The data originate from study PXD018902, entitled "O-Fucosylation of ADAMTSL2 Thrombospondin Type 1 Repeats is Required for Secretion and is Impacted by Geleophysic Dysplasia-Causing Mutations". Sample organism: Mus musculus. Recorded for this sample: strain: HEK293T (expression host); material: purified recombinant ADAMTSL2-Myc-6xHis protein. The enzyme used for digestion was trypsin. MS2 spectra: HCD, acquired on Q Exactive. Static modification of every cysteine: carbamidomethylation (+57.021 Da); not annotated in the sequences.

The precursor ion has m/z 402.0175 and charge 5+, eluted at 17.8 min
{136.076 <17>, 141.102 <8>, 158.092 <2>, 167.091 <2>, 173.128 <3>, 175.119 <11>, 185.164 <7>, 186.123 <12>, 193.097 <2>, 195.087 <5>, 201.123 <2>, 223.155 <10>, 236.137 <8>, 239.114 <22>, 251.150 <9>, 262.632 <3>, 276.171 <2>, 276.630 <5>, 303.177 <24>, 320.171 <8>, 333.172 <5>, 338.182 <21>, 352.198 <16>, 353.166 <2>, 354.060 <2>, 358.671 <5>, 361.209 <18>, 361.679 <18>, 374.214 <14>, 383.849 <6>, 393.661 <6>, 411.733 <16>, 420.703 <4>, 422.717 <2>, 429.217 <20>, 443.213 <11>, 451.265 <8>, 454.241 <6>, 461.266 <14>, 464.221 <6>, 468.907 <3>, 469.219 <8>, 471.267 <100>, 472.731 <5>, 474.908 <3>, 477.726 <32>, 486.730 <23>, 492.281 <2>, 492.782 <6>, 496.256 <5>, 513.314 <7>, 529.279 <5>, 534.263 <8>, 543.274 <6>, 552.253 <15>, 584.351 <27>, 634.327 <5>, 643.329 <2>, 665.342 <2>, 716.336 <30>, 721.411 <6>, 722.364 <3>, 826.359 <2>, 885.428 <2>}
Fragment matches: 175.119 = y1 +R, 303.177 = y3 +GA, 374.214 = y4 +A, 471.267 = y5 +P, 236.137 = y5^2, 584.351 = y6 +I, 721.411 = y7 +H, 361.209 = y7^2, 411.733 = y8^2 +T, 461.266 = y9^2 +V, 186.123 = b2 +KG, 552.253 = b5 +NN(deam)H, 276.630 = b5^2, 665.342 = b6 +L, 333.172 = b6^2, 722.364 = b7 +G, 361.679 = b7^2, 885.428 = b8 +Y, 443.213 = b8^2, 486.730 = b9^2 +S, 543.274 = b10^2 +L, 643.329 = b12^2 +VT, 474.908 = b13^3 +H, 158.092 = y1-NH3, 454.241 = y5-NH3, 353.166 = b7-NH3^2, 477.726 = b9-H2O^2, 534.263 = b10-H2O^2, 634.327 = b12-H2O^2, 173.128 = int SL-CO, 201.123 = int SL, 223.155 = int HL-CO, 239.114 = int TH, 251.150 = int HL, 320.171 = int VTH-H2O, 338.182 = int VTH, 352.198 = int THI, 451.265 = int LVTH, 136.076 = Y immonium
Interpretation: KGNN(deam)HLGYSLVTHIPAGAR
Match confidence: 50%
Could also be: KGN(deam)NHLGYSLVTHIPAGAR, probability 45%
These differ only in where the modification sits.
Protein: ADAMTS-like protein 2 (Adamtsl2, Q7TSK7)